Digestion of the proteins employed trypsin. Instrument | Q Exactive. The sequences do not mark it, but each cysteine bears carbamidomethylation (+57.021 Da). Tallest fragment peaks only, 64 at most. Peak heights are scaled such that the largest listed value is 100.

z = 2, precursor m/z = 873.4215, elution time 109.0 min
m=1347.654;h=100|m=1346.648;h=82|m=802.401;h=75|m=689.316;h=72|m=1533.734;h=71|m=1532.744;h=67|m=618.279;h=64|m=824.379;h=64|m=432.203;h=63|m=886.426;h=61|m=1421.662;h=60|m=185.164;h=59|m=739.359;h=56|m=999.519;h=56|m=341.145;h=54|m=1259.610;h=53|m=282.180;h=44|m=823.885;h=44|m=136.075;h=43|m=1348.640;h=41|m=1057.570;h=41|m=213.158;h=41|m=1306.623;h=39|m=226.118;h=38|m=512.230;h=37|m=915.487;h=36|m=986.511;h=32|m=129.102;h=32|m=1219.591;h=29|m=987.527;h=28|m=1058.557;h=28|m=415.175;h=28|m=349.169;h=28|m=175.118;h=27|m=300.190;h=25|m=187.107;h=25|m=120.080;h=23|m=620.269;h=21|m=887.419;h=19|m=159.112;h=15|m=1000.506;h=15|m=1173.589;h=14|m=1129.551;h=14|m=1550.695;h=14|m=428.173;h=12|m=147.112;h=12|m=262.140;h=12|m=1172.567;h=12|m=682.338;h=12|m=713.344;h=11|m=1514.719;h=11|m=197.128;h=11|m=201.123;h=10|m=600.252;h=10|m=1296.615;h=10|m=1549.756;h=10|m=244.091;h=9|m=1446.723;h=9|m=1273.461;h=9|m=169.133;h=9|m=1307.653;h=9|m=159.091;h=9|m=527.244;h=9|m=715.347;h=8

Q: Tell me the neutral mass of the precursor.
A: 1744.828 Da, found by subtracting 1.00728 from the m/z and multiplying the difference by 2.

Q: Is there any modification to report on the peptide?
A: Negative.

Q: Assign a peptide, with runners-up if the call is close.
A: {"VPQDSGYLFGGLYSDK": "very strong, 99%"}

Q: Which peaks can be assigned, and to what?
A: 120.080 [imm(F)], 129.102 [y1-H2O], 136.075 [imm(Y)], 147.112 [y1], 169.133 [a2], 197.128 [b2], 262.140 [y2], 341.145 [internal-PQD], 349.169 [y3], 428.173 [internal-PQDS], 512.230 [y4], 527.244 [b5], 682.338 [y6], 739.359 [y7], 823.885 [y15^2+], 824.379 [y15^2+ M+1], 886.426 [y8], 999.519 [y9], 1219.591 [y11], 1306.623 [y12], 1421.662 [y13]

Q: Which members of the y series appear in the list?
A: y1, y2, y3, y4, y6, y7, y8, y9, y11, y12, y13 and y15.